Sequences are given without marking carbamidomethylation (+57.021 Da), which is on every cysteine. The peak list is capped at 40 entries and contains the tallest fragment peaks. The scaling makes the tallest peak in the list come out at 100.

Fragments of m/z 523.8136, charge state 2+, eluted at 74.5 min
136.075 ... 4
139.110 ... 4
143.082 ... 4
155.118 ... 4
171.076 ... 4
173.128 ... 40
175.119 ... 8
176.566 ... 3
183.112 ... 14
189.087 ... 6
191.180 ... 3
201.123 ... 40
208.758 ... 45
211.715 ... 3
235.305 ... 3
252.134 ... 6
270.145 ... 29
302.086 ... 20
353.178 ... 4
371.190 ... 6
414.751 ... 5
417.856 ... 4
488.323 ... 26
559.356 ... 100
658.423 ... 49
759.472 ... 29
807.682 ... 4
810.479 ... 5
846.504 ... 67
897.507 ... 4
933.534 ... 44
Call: LSSTVASILR
Chance of being right: 0.99
Not ruled out: nothing close
Chemical formula: C45H83N13O15 | Theoretical neutral mass: 1045.6132 Da | Matched intensity: 79% | Backbone bonds with an ion: 7 of 9 | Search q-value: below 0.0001 | Protein's organism: Liquorilactobacillus hordei | Measured neutral mass: 1045.613 Da | Order not shown by the fragments: S7-L9
Labelled peaks: [(175.119, "y1"), (488.323, "y4"), (559.356, "y5"), (658.423, "y6"), (759.472, "y7"), (846.504, "y8"), (933.534, "y9"), (201.123, "b2"), (414.751, "y8-H2O²⁺"), (183.112, "b2-H2O"), (270.145, "b3-H2O"), (371.190, "b4-H2O"), (173.128, "a2"), (171.076, "internal ST-H2O"), (189.087, "internal ST")]

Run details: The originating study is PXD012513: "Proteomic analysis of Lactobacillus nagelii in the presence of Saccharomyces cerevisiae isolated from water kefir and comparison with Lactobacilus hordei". Cultures TCA-precipitated, acetone washed, urea lysis with glass-bead disruption, DTT reduction, chloroacetamide alkylation, trypsin digestion, C18 desalting; nanoLC C18 120 min gradient on Q Exactive HF, data-dependent HCD, label-free. Conditions of this sample: organism: Liquorilactobacillus hordei; strain: TMW 1.1822; material: whole culture cells; treatment: none (single culture); time: 10 hour; medium: water kefir medium. Proteolysis: trypsin. Instrument: Q Exactive HF; fragmentation: HCD.